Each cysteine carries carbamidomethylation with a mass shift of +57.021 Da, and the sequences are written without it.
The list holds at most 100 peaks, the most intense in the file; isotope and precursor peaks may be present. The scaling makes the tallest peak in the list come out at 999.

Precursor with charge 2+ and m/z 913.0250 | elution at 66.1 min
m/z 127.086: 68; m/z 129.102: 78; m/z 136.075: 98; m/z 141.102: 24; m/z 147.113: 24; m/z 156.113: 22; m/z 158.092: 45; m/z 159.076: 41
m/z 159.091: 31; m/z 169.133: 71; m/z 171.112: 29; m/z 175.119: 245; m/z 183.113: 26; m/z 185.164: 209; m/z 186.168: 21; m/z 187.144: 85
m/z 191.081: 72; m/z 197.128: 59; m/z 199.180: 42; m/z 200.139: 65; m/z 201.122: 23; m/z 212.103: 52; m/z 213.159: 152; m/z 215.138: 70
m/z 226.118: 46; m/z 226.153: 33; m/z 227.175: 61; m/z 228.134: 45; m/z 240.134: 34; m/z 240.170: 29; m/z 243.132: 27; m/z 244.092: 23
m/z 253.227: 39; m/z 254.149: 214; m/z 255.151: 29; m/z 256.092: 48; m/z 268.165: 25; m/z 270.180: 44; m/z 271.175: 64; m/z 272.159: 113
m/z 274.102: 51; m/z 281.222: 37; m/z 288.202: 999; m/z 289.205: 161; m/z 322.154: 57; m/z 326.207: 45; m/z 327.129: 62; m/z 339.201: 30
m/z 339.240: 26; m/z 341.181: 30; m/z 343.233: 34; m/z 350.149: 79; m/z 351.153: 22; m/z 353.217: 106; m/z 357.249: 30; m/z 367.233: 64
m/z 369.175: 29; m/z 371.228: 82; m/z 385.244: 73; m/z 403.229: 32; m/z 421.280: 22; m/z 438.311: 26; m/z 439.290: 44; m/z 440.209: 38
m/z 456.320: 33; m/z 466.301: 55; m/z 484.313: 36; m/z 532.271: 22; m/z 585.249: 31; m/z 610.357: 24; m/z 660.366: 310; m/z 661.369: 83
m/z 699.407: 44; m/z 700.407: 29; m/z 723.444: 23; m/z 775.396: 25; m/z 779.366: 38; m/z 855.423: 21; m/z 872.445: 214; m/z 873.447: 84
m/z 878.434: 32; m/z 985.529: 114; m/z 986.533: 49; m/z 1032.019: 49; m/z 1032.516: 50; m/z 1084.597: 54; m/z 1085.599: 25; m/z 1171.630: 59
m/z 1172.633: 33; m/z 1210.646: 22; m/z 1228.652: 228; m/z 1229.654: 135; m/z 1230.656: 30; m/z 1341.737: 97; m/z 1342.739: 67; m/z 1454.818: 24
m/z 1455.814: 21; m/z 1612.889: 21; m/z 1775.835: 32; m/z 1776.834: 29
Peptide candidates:
1. VIGTLLGSVLPDGTVDIR	0.99
Mods: none
Calculated monoisotopic mass: 1824.0357 Da
Mass error: -0.1 ppm
Backbone bonds with an ion: 14 of 17
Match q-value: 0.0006
Observed mass: 1824.035 Da
Residues the ladder does not order: V1-I2, G13-V15
Peak labels: 175.119 -> y1, 288.202 -> y2, 403.229 -> y3, 660.366 -> y6, 775.396 -> y7, 872.445 -> y8, 985.529 -> y9, 1084.597 -> y10, 1171.630 -> y11, 1228.652 -> y12, 1341.737 -> y13, 1454.818 -> y14, 1612.889 -> y16, 213.159 -> b2, 270.180 -> b3, 371.228 -> b4, 484.313 -> b5, 158.092 -> y1-17, 271.175 -> y2-17, 855.423 -> y8-17, 1210.646 -> y12-18, 353.217 -> b4-18, 466.301 -> b5-18, 723.444 -> b8-18, 185.164 -> a2, 343.233 -> a4, 456.320 -> a5, 159.076 -> GT internal, 171.112 -> IG internal, 183.113 -> TV-18 internal, 187.144 -> TL-28 internal, 197.128 -> TL-18 internal, 199.180 -> LL-28 internal, 201.122 -> TV internal, 215.138 -> TL internal, 227.175 -> LL internal, 254.149 -> IGT-18 internal, 256.092 -> DGT-18 internal, 272.159 -> IGT internal, 274.102 -> DGT internal, 385.244 -> IGTL internal, 585.249 -> PDGTVD internal, 186.168 -> a2 13C, 255.151 -> IGT-18 internal 13C, 289.205 -> y2 13C, 661.369 -> y6 13C, 873.447 -> y8 13C, 986.533 -> y9 13C, 1085.599 -> y10 13C, 1172.633 -> y11 13C, 1229.654 -> y12 13C, 1230.656 -> y12 13C2, 1342.739 -> y13 13C, 1455.814 -> y14 13C

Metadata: The protein sample was treated with trypsin for digestion. Fragmentation was carried out by HCD.